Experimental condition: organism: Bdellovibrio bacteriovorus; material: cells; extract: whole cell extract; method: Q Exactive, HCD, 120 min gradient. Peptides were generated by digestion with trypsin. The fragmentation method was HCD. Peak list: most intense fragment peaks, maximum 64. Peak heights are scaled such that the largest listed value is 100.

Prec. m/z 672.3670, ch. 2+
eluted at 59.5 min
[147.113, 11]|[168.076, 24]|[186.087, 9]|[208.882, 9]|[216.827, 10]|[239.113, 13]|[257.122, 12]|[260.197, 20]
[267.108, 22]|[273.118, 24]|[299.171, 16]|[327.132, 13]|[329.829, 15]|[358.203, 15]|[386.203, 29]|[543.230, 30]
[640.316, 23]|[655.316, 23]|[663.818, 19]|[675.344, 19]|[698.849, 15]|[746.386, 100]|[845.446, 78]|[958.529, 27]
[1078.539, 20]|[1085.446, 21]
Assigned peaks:
147.113: y1
186.087: int NA
257.122: int QQ
273.118: int SNA
299.171: int NAL
386.203: b4
675.344: y6
746.386: y7
845.446: y8
958.529: y9
Proposed sequence: LSNALVAAQQSNK
Match probability: 90%
Runners-up: none in contention
Theoretical neutral mass: 1342.7205 Da | Precursor mass error: -0.8 ppm | Bond coverage: 5 of 12 | Precursor neutral mass: 1342.719 Da | Order not shown by the fragments: L1-A4, A8-N12